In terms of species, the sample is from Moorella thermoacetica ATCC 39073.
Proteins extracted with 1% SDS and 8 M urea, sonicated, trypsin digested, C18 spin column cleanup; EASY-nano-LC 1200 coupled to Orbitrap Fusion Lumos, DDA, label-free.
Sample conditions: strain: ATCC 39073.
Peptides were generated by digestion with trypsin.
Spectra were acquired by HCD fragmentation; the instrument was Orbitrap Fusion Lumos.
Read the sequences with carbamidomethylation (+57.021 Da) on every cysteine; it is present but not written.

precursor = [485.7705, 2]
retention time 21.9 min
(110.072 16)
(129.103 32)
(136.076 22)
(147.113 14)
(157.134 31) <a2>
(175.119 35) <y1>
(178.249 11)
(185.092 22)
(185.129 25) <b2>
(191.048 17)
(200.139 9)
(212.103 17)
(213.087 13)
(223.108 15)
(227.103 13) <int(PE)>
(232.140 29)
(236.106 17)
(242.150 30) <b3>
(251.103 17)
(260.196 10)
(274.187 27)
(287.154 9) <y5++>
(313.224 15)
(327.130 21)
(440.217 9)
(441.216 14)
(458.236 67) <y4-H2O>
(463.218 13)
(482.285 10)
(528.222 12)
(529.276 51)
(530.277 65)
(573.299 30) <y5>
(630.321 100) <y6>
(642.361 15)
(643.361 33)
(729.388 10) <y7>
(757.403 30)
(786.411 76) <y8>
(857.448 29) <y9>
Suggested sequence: LAGVGPETAR
ID confidence: confident, 99%
Monoisotopic mass: 969.5243 Da; Precursor error: +2.2 ppm; From protein: Rqc2 homolog RqcH (rqcH, Q2RK36); Location: 200-209; Residues the ladder does not order: P6-A9
Probably co-isolated: DPNLAPEGR (2+), giving b2 213.087, y2 232.140, b3 327.130, b4 440.217, y5 529.276, y6 642.361